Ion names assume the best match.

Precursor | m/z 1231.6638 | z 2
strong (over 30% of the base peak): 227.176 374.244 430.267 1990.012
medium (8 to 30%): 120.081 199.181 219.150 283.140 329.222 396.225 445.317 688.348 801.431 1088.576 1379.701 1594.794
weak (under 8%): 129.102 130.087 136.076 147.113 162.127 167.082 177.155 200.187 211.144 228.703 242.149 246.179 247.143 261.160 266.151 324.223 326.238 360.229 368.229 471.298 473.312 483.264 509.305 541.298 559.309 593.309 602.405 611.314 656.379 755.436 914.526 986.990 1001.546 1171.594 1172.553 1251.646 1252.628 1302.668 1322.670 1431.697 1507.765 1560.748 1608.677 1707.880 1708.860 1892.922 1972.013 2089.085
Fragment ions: 147.11 y1 +K | 246.18 y2 +V | 430.27 y4 +PS | 559.31 y5 +E | 688.35 y6 +E | 801.43 y7 +I | 914.53 y8 +I | 1001.55 y9 +S | 1088.58 y10 +S | 1251.65 y11 +Y | 1322.67 y12 +A | 1379.70 y13 +G | 1507.77 y14 +Q | 1594.79 y15 +S | 1707.88 y16 +L | 1990.01 y19 +PGQ | 2089.09 y20 +V | 227.18 b2 +LL | 374.24 b3 +F | 473.31 b4 +V | 755.44 b7 +PGQ | 129.10 y1-H2O | 130.09 y1-NH3 | 541.30 y5-H2O | 1972.01 y19-H2O | 986.99 y19-NH3++ | 199.18 a2 | 445.32 a4 | 219.15 int. FV-CO | 242.15 int. QL | 247.14 int. FV | 261.16 int. LF | 283.14 int. PGQ | 360.23 int. LFV | 396.23 int. PGQL | 611.31 int. PGQLSQ | 120.08 imm. F | 136.08 imm. Y
ID: LLFVPGQLSQGAYSSIIEEPSVK, 99%
Modifications: none | Chemical formula: C113H180N26O35 | Calculated monoisotopic mass: 2461.3104 Da | Bonds covered: 18 of 22 | Protein match: Central glycolytic genes regulator (cggR, O32253) | Protein positions: 203-225 | Protein's organism: Bacillus subtilis | Observed mass: 2461.313 Da

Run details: This one is from Bacillus subtilis subsp. subtilis str. 168. Recorded for this sample: strain: 168. Proteolysis: trypsin. Spectrometer: Q Exactive.